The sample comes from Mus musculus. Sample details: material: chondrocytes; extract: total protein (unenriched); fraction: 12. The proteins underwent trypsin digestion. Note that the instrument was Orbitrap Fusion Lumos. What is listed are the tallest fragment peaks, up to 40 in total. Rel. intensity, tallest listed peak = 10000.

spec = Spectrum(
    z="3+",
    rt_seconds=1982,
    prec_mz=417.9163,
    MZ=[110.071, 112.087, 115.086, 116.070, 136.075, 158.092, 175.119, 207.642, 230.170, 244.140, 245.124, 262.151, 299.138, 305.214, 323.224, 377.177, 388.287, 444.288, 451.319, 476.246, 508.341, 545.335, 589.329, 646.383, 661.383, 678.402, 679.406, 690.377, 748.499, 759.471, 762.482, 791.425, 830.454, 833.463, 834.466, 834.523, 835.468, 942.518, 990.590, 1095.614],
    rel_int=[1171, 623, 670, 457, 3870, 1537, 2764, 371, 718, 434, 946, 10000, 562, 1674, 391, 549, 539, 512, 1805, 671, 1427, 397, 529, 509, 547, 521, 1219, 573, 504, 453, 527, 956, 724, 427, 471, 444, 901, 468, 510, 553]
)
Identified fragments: y1 +R = 175.119, y2 +S = 262.151, y3 +D = 377.177, y4 +V = 476.246, y5 +L = 589.329, y6 +T = 690.377, y7 +T = 791.425, b6 = 990.590, y1-NH3 = 158.092, y2-H2O = 244.140, y2-NH3 = 245.124, b2-NH3 = 545.335, b3-NH3 = 646.383, b4-NH3 = 759.471, immonium R-NH3 = 112.087, intact tag = 305.214
Proposed peptide: (tmtpro)-RTTLVDSR
Confidence: 0.99
Mods: a TMTpro tag on the N-terminus | Calculated monoisotopic mass: 1250.7267 Da | Precursor error: +0.3 ppm | Intensity explained: 54% | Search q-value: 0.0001 | From protein: Nucleoporin SEH1 (Seh1l, Q8R2U0) | Protein positions: 106-113 | Precursor neutral mass: 1250.727 Da | Order not fixed by the main ion series: none